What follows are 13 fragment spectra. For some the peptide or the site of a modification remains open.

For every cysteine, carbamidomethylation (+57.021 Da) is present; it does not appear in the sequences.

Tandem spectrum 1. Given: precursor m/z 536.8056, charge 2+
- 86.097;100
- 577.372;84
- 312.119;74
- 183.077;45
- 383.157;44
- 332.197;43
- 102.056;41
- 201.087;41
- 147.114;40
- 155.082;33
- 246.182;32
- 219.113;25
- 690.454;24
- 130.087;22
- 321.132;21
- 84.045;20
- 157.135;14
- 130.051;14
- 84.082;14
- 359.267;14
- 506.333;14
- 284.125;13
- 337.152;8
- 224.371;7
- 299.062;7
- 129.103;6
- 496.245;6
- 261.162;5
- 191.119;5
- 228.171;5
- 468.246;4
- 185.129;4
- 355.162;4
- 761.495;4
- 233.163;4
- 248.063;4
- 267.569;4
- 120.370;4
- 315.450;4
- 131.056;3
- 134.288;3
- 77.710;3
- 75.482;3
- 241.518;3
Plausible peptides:
#1 EAE(-18.01)AIAFLVK - very likely
Ion assignments: 147.114 y1; 246.182 y2; 359.267 y3; 506.333 y4; 577.372 y5; 690.454 y6; 761.495 y7; 201.087 b2; 312.119 b3; 383.157 b4; 496.245 b5; 129.103 y1-18; 130.087 y1-17; 228.171 y2-18; 183.077 b2-18; 102.056 a1; 284.125 a3; 355.162 a4; 468.246 a5; 157.135 int. AI-28; 185.129 int. AI; 191.119 int. AF-28; 219.113 int. AF; 233.163 int. FL-28; 261.162 int. FL; 332.197 int. IAF; 84.045 imm E-18; 84.082 imm K-17; 86.097 imm L/I

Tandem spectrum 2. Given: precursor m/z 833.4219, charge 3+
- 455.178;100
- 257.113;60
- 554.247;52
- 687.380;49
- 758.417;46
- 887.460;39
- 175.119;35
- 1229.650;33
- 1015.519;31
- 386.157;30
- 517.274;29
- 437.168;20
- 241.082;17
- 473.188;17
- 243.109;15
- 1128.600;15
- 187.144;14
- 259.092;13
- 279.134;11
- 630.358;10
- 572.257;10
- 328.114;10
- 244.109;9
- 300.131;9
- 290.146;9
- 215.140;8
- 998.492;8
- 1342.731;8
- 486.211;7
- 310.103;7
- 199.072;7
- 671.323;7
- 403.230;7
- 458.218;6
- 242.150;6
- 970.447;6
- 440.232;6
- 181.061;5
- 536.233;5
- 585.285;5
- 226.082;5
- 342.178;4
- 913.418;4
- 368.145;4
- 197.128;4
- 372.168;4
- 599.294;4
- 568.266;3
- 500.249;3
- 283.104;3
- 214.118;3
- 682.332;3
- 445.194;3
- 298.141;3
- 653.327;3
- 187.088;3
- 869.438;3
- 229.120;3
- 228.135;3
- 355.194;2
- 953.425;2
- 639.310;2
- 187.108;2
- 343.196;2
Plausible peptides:
#1 (+27.99)-VEESVVNQGWITLQEAGINLDR - very likely
Ion assignments: 175.119 y1; 290.146 y2; 403.230 y3; 517.274 y4; 630.358 y5; 687.380 y6; 758.417 y7; 887.460 y8; 1015.519 y9; 1128.600 y10; 1229.650 y11; 1342.731 y12; 257.113 b2; 386.157 b3; 473.188 b4; 572.257 b5; 671.323 b6; 970.447 b9; 500.249 y4-17; 998.492 y9-17; 368.145 b3-18; 455.178 b4-18; 554.247 b5-18; 953.425 b9-17; 229.120 a2; 445.194 a4; 187.108 int. SV; 187.144 int. IT-28; 197.128 int. IT-18; 214.118 int. VN; 215.140 int. IT; 228.135 int. IN; 241.082 int. EE-18; 242.150 int. LQ; 243.109 int. NQ; 244.109 int. GW; 259.092 int. EE; 300.131 int. NQG; 342.178 int. VNQ; 343.196 int. TLQ; 372.168 int. QGW; 486.211 int. NQGW

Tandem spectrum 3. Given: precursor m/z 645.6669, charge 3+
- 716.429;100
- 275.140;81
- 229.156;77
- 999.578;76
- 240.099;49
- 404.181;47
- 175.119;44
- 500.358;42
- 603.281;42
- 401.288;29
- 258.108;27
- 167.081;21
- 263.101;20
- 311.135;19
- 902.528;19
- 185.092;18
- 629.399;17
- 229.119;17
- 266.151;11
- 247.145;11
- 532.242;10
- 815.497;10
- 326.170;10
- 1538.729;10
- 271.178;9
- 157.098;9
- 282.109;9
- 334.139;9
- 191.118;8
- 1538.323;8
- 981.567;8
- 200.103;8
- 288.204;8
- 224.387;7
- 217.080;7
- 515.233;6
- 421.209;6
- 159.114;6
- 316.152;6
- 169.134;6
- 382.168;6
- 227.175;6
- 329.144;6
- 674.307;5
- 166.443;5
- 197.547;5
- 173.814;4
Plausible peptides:
#1 (+27.99)-FVEQAAFDPSVSEVLLR - very likely
Ion assignments: 175.119 y1; 288.204 y2; 401.288 y3; 500.358 y4; 629.399 y5; 716.429 y6; 815.497 y7; 902.528 y8; 999.578 y9; 275.140 b2; 404.181 b3; 532.242 b4; 603.281 b5; 674.307 b6; 271.178 y2-17; 981.567 y9-18; 247.145 a2; 157.098 int. PS-28; 167.081 int. PS-18; 185.092 int. PS; 200.103 int. QA; 217.080 int. SE; 227.175 int. LL; 229.119 int. VE; 240.099 int. EQ-18; 258.108 int. EQ; 263.101 int. FD; 311.135 int. EQA-18; 316.152 int. VSE; 329.144 int. EQA; 334.139 int. AFD

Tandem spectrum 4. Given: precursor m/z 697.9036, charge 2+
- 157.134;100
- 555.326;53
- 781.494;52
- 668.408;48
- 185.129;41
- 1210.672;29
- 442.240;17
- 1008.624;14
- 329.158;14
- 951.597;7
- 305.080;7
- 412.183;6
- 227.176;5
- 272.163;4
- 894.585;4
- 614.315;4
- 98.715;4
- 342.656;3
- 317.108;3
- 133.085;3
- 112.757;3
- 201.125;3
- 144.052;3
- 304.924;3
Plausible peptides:
#1 ALSDGGLLILLN(-17.03)GR - likely
Ion assignments: 329.158 y3; 442.240 y4; 555.326 y5; 668.408 y6; 781.494 y7; 894.585 y8; 951.597 y9; 1008.624 y10; 1210.672 y12; 185.129 b2; 272.163 b3; 614.315 b7; 157.134 a2; 201.125 int. LS; 227.176 int. LL; 317.108 int. SDGG

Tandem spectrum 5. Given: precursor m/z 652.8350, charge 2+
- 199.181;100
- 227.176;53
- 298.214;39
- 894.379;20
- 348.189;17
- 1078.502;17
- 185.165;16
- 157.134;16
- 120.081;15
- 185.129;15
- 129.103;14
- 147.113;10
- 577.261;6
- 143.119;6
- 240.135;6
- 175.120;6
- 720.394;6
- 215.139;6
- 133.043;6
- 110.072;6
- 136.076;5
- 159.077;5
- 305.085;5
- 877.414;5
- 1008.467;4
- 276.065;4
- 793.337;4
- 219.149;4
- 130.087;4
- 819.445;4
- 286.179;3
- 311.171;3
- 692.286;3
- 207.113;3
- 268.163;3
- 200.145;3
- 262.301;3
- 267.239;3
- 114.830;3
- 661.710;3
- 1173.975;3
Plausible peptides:
#1 LIALTTDNN(+0.98)GGSK - very likely
#2 LIALTTDN(+0.98)NGGSK - long shot
Same sequence; the site is what is uncertain.
Ion assignments under the best match: 147.113 y1; 348.189 y4; 577.261 y6; 692.286 y7; 793.337 y8; 894.379 y9; 1078.502 y11; 227.176 b2; 298.214 b3; 129.103 y1-18; 130.087 y1-17; 199.181 a2; 157.134 int. IA-28; 185.129 int. IA; 215.139 int. LT; 286.179 int. ALT

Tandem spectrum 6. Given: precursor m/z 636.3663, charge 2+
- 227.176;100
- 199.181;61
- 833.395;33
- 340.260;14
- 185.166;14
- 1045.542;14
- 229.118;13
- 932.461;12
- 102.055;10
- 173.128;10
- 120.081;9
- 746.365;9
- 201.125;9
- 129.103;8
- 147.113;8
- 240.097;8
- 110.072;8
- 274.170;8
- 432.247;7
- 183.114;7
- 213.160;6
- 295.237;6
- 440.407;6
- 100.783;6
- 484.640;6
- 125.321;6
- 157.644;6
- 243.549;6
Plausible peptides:
#1 ILLVSGAADGT(+27.99)VK - very likely
Ion assignments: 147.113 y1; 432.247 y4; 746.365 y8; 833.395 y9; 932.461 y10; 1045.542 y11; 227.176 b2; 340.260 b3; 129.103 y1-18; 199.181 a2; 185.166 int. LV-28; 201.125 int. T(+27.99)V-28; 213.160 int. LV; 229.118 int. T(+27.99)V

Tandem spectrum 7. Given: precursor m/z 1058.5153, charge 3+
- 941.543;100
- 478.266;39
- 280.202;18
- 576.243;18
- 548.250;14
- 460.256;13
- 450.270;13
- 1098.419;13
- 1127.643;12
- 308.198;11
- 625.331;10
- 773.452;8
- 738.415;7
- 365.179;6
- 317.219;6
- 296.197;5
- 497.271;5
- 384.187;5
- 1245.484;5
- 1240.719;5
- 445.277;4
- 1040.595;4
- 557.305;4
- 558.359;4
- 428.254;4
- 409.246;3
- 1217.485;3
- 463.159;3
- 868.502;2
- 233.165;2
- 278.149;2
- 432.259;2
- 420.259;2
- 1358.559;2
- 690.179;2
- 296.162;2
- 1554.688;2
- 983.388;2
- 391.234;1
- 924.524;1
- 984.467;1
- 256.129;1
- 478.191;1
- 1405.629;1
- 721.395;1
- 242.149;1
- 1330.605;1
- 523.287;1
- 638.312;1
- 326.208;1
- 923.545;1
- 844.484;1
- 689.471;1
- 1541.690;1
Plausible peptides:
#1 ST(+79.97)PPLPPTINDDDDDFLLSVPASQLQLGK - toss-up
#2 S(+79.97)TPPLPPTINDDDDDFLLSVPASQLQLGK - long shot
Same sequence; the site is what is uncertain.
Ion assignments under the best match: 317.219 y3; 445.277 y4; 558.359 y5; 773.452 y7; 844.484 y8; 941.543 y9; 1040.595 y10; 1127.643 y11; 1240.719 y12; 463.159 b4; 576.243 b5; 984.467 b9; 428.254 y4-17; 923.545 y9-18; 924.524 y9-17; 365.179 b4-98; 478.266 b5-98; 548.250 a5; 242.149 int. QL; 256.129 int. PAS; 278.149 int. PPT-18; 296.162 int. PPT; 308.198 int. PPL; 384.187 int. PASQ; 409.246 int. LPPT; 497.271 int. PASQL; 523.287 int. PPTIN; 625.331 int. PASQLQ; 638.312 int. PPTIND

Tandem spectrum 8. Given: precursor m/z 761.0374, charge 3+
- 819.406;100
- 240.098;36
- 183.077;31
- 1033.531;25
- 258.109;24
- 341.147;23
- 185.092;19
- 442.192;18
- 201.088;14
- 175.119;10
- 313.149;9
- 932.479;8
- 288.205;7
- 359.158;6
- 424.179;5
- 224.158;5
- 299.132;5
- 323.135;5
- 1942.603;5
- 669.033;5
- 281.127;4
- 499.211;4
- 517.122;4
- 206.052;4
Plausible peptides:
#1 (+27.99)-ATGTTGTGSASQTVTIPCHHIR - toss-up
Ion assignments: 175.119 y1; 288.205 y2; 819.406 y6; 932.479 y7; 1033.531 y8; 201.088 b2; 258.109 b3; 359.158 b4; 183.077 b2-18; 240.098 b3-18; 341.147 b4-18; 442.192 b5-18; 499.211 b6-18

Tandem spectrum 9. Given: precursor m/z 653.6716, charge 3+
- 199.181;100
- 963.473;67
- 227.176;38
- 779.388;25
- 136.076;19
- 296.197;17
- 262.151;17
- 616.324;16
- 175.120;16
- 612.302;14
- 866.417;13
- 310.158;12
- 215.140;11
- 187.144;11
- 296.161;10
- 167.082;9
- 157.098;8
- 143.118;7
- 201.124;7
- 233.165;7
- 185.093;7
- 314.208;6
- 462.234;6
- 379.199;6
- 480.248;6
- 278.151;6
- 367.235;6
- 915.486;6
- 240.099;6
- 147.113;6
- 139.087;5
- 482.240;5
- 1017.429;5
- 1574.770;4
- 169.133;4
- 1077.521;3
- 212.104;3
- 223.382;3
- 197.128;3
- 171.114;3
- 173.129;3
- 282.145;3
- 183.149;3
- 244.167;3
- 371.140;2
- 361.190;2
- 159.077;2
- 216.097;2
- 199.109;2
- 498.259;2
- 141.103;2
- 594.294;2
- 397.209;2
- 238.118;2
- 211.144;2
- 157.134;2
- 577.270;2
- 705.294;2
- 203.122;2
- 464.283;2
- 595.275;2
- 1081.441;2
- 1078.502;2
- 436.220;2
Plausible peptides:
#1 LLSAPPTTTNPSYK(+226.08)SR - very likely
Ion assignments: 175.120 y1; 262.151 y2; 616.324 y3; 779.388 y4; 866.417 y5; 963.473 y6; 482.240 y6^2; 1077.521 y7; 1574.770 y12; 227.176 b2; 314.208 b3; 296.197 b3-18; 367.235 b4-18; 464.283 b5-18; 199.181 a2; 157.098 int. PS-28; 159.077 int. SA; 167.082 int. PS-18; 171.114 int. PT-28; 173.129 int. LS-28; 185.093 int. PS; 199.109 int. PT; 201.124 int. LS; 212.104 int. NP; 216.097 int. TN; 278.151 int. PPT-18; 296.161 int. PPT; 397.209 int. PPTT; 498.259 int. PPTTT; 612.302 int. PPTTTN; 136.076 imm Y

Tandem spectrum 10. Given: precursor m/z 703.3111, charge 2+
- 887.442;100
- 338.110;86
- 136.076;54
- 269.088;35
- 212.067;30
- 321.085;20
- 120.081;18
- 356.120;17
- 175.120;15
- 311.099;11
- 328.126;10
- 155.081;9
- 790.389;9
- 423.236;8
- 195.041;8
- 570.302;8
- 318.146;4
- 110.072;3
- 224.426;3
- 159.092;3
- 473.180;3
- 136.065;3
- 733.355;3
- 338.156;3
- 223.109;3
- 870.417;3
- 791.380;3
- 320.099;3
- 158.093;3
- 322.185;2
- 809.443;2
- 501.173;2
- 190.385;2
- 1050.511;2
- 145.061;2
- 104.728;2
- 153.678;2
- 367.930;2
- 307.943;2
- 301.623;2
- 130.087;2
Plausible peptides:
#1 ND(-18.01)GSYPGYFTFR - very likely
Ion assignments: 175.120 y1; 322.185 y2; 423.236 y3; 570.302 y4; 790.389 y6; 887.442 y7; 1050.511 y8; 212.067 b2; 269.088 b3; 356.120 b4; 158.093 y1-17; 870.417 y7-17; 195.041 b2-17; 338.110 b4-18; 501.173 b5-18; 328.126 a4; 145.061 int. GS; 155.081 int. PG; 318.146 int. YPG; 120.081 imm F; 136.076 imm Y

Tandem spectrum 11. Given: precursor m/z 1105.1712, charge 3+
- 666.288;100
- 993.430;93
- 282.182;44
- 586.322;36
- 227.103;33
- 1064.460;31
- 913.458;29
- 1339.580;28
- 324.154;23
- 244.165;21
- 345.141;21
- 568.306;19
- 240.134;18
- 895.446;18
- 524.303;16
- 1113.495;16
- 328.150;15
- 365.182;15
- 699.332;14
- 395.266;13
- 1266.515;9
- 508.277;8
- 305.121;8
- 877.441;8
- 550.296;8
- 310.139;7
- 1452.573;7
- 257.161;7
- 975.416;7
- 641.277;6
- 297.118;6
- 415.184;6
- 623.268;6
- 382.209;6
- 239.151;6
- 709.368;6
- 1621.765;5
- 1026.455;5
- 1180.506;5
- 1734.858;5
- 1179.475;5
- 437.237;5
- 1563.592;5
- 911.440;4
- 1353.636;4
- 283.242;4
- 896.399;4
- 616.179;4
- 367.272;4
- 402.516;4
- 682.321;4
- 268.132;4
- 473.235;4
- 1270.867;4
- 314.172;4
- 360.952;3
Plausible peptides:
#1 SEQKPEPETSPEPLALEGQSDAPTEPASS(+79.97)PK - likely
#2 SEQKPEPETSPEPLALEGQSDAPTEPAS(+79.97)SPK - long shot
Same sequence; the site is what is uncertain.
Ion assignments under the best match: 244.165 y2; 666.288 y6; 993.430 y9; 1064.460 y10; 1179.475 y11; 1266.515 y12; 345.141 b3; 473.235 b4; 699.332 b6; 1026.455 b9; 1113.495 b10; 1339.580 b12; 568.306 y6-98; 895.446 y9-98; 975.416 y9-18; 1353.636 y14-98; 1563.592 y15-17; 227.103 int. PE; 257.161 int. QK; 282.182 int. PLA; 310.139 int. PET-18; 314.172 int. ALE; 324.154 int. PEP; 328.150 int. PET; 395.266 int. PLAL; 415.184 int. PETS; 437.237 int. PEPL; 508.277 int. PEPLA; 524.303 int. PLALE; 641.277 int. PEPETS

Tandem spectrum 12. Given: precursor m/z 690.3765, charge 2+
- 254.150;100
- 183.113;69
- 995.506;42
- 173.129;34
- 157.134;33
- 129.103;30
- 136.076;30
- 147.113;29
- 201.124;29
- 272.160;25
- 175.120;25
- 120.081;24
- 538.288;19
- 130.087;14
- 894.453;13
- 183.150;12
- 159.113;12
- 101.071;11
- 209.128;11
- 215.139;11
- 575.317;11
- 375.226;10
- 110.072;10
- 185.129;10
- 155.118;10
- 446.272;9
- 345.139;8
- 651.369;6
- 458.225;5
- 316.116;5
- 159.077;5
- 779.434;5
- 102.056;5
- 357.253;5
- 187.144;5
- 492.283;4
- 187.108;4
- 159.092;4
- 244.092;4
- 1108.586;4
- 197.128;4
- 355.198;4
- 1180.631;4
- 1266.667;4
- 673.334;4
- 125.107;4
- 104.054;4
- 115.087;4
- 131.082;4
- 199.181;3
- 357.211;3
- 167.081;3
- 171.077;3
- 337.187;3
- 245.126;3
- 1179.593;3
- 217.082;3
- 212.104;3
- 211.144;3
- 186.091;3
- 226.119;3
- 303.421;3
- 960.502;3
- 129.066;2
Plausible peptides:
#1 LSALTDQLYS(+27.99)LK - very likely
Ion assignments: 147.113 y1; 375.226 y3; 538.288 y4; 651.369 y5; 779.434 y6; 894.453 y7; 995.506 y8; 1108.586 y9; 1266.667 y11; 201.124 b2; 272.160 b3; 129.103 y1-18; 130.087 y1-17; 357.211 y3-18; 183.113 b2-18; 254.150 b3-18; 173.129 a2; 131.082 int. SA-28; 157.134 int. AL-28; 159.077 int. SA; 185.129 int. AL; 187.144 int. LT-28; 197.128 int. LT-18; 215.139 int. LT; 217.082 int. TD; 244.092 int. DQ; 345.139 int. TDQ; 458.225 int. LTDQ; 101.071 imm Q; 136.076 imm Y

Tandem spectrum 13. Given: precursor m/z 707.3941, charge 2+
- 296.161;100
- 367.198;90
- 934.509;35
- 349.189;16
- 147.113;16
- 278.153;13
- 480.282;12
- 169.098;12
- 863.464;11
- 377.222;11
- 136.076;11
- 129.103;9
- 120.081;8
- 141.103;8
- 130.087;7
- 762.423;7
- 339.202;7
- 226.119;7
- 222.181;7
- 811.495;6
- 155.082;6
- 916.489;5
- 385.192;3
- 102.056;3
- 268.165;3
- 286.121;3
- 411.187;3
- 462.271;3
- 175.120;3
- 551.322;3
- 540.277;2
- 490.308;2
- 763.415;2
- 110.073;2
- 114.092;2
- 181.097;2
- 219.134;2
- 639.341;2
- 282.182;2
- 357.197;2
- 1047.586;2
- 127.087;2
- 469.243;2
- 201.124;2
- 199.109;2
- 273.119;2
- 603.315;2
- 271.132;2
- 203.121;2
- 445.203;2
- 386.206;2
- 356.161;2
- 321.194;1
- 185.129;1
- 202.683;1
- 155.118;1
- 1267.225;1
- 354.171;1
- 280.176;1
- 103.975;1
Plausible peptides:
#1 (+27.99)-IGPALATGNTIVMK - very likely
Ion assignments: 147.113 y1; 278.153 y2; 377.222 y3; 490.308 y4; 762.423 y7; 863.464 y8; 934.509 y9; 1047.586 y10; 199.109 b2; 296.161 b3; 367.198 b4; 480.282 b5; 551.322 b6; 129.103 y1-18; 130.087 y1-17; 916.489 y9-18; 181.097 b2-18; 349.189 b4-18; 462.271 b5-18; 114.092 a1; 268.165 a3; 339.202 a4; 127.087 int. GP-28; 141.103 int. PA-28; 155.082 int. GP; 169.098 int. PA; 185.129 int. AL; 226.119 int. GPA; 273.119 int. TGN; 282.182 int. PAL; 386.206 int. GNTI

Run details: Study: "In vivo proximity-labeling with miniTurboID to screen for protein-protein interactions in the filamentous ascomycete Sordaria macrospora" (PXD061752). The origin of the sample is Sordaria macrospora. Proximity labeling (BioID) with a smaller miniTurboID biotin ligase was tested in the filamentous fungus Sordaria macrospora, using the STRIPAK interactor SCI1 as bait. Strains expressing SCI1-TurboID, SCI1-miniTurboID (complementing a sci1 deletion) or free TurboID (control) were grown in three biological replicates, and biotinylated proteins were enriched and identified by label-free LC-MS. Peptides were generated by digestion with trypsin. The spectra were recorded on Q Exactive HF. Where isotope peaks gave a fragment's charge, it was converted to its singly charged m/z.